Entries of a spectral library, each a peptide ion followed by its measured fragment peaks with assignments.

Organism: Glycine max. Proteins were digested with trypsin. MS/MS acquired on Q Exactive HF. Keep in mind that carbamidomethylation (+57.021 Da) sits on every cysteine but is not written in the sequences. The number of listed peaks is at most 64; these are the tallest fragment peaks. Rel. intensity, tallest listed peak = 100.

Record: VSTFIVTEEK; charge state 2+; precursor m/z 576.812
84.045 = 40 "imm. E-H2O"
84.081 = 33 "imm. K-NH3"
86.097 = 99 "imm. L/I"
101.072 = 8
102.055 = 10 "imm. E"
110.072 = 11
120.081 = 70 "imm. F"
129.102 = 51 "y1-H2O"
130.086 = 21 "y1-NH3"
136.076 = 18
141.102 = 20
147.113 = 37 "y1"
159.113 = 74 "a2"
169.097 = 26 "b2-H2O"
171.077 = 12 "int ST-H2O"
183.113 = 8 "int VT-H2O"
185.165 = 46 "int IV-CO"
187.108 = 47 "b2"
189.087 = 9 "int ST"
199.108 = 8
201.124 = 16 "int VT"
203.118 = 19
213.160 = 22 "int IV"
221.129 = 81 "int TF-CO"
223.108 = 25
227.103 = 15
231.097 = 10 "int TE"
231.117 = 17
233.165 = 24 "int FI-CO"
240.134 = 12
249.123 = 45 "int TF"
251.103 = 16
252.134 = 21
258.145 = 36 "y2-H2O"
259.093 = 7 "int EE"
261.160 = 24 "int FI"
270.145 = 55 "b3-H2O"
272.140 = 8
276.156 = 53 "y2"
300.134 = 14
312.155 = 12
314.208 = 8 "int IVT"
318.145 = 24 "int STF-H2O"
336.155 = 17 "int STF"
344.197 = 15 "int TFI-H2O"
360.139 = 16 "int TEE"
360.228 = 7 "int FIV"
362.208 = 17 "int TFI"
387.187 = 28 "y3-H2O"
405.199 = 24 "y3"
413.220 = 8
417.212 = 8 "b4-H2O"
443.268 = 9
449.240 = 14 "int STFI"
459.208 = 10 "int VTEE"
474.755 = 7 "y8-H2O^2+"
488.238 = 10 "y4-H2O"
506.246 = 97 "y4"
587.301 = 11 "y5-H2O"
605.315 = 100 "y5"
718.398 = 99 "y6"
865.466 = 43 "y7"
966.512 = 28 "y8"
1053.549 = 29 "y9"
How sure: 0.99